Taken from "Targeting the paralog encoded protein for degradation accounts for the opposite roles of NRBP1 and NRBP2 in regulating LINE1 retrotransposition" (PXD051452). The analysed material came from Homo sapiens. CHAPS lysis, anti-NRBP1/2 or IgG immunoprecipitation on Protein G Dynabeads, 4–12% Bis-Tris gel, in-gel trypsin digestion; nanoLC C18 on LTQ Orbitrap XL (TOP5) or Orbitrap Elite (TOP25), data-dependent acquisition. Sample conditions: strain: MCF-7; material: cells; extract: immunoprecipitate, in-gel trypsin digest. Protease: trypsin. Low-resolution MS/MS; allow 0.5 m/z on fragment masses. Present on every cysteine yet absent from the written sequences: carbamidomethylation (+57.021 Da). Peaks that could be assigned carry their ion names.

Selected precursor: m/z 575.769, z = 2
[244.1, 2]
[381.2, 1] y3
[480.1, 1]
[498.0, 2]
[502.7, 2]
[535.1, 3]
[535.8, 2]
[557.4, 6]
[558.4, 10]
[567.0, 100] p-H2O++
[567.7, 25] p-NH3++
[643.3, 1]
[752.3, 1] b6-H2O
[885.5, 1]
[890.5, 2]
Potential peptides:
1. QHLEM[Oxidation]DHPK (0.99)
Mods: oxidation on M5; Molecular formula: C48H75N15O16S; Monoisotopic mass: 1149.5237 Da; Matched intensity: 80%; Backbone bonds with an ion: 1 of 8; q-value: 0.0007; Species: Homo sapiens; Precursor neutral mass: 1149.523 Da; Order taken from the database: Q1-D6, H7-K9